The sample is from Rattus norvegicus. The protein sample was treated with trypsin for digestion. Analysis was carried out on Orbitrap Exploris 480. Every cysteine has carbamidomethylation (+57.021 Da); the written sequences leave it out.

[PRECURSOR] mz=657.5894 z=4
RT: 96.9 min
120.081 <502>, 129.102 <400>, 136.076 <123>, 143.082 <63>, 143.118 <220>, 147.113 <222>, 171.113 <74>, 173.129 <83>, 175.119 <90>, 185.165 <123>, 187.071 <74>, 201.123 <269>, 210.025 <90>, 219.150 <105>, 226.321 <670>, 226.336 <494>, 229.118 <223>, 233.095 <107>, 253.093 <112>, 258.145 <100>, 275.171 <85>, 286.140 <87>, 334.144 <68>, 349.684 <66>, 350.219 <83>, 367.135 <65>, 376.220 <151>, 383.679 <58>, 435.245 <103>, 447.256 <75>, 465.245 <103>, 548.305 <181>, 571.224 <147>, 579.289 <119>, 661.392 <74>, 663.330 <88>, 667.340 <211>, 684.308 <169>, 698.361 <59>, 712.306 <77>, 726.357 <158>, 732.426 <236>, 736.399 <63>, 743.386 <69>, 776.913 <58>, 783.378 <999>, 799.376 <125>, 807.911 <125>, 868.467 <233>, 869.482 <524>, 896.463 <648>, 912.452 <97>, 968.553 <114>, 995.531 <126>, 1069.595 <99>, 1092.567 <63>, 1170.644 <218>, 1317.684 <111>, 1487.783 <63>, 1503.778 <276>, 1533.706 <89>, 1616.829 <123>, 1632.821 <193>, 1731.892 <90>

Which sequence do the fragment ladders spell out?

Given a precursor m/z of 657.5894 and a charge of 4+, the neutral mass equals 2626.328 Da.

Beginning at water plus a proton (19.018), read the y ions from the C-terminus:
y1 147.113: +128.095 = K
y2 275.171: +128.058 = Q
y3 376.220: +101.049 = T
y4 447.256: +71.036 = A
y5 548.305: +101.049 = T
y6 661.392: +113.087 = L/I
y7 732.426: +71.034 = A
y8 869.482: +137.056 = H
y9 968.553: +99.071 = V
y10 1069.595: +101.042 = T
y11 1170.644: +101.049 = T
y? 1731.892: +561.248 = a stretch that the mass alone does not identify
Difference between MH+ and the last y ion: 895.44 = a stretch that the mass alone does not identify

b ladder, starting at 1.007 for a proton, read from the N-terminus:
b? 350.219: +349.212 = a stretch that the mass alone does not identify
b? 465.245: +115.026 = D
b? 579.289: +114.044 = N
b? 726.357: +147.068 = F
b? 783.378: +57.021 = G
b? 896.463: +113.085 = L/I

From these steps alone: <gap 349.212>DNFGL<gap 561.248>TTVHALTATQK. Each L may be isoleucine.

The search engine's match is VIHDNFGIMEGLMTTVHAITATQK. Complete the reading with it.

VIH accounts for the 349.212 gap (calc. 349.211).
MEGLM accounts for the 561.248 gap (calc. 561.229).
Calculated mass 2626.325 Da; observed 2626.328 Da.

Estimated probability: 99%
Identified fragments: {"120.08": "Imm-F", "129.10": "y1-H2O+", "143.12": "int(GI-CO)", "147.11": "y1+", "171.11": "int(GI)", "173.13": "int(TV-CO)", "185.17": "a2+", "187.07": "int(EG)", "201.12": "int(TV)", "233.10": "int(MT)", "253.09": "int(HD)", "258.15": "y2-NH3+", "275.17": "y2+", "334.14": "int(MTT)", "350.22": "b3+", "367.14": "int(HDN)", "376.22": "y3+", "383.68": "b7-NH3++", "435.25": "y8++", "447.26": "y4+", "465.25": "b4+", "548.31": "y5+", "579.29": "b5+", "661.39": "y6+", "698.36": "a6+", "726.36": "b6+", "732.43": "y7+", "736.40": "y14++", "783.38": "b7+", "868.47": "a8+", "869.48": "y8+", "896.46": "b8+", "968.55": "y9+", "1069.60": "y10+", "1170.64": "y11+", "1731.89": "y16+"}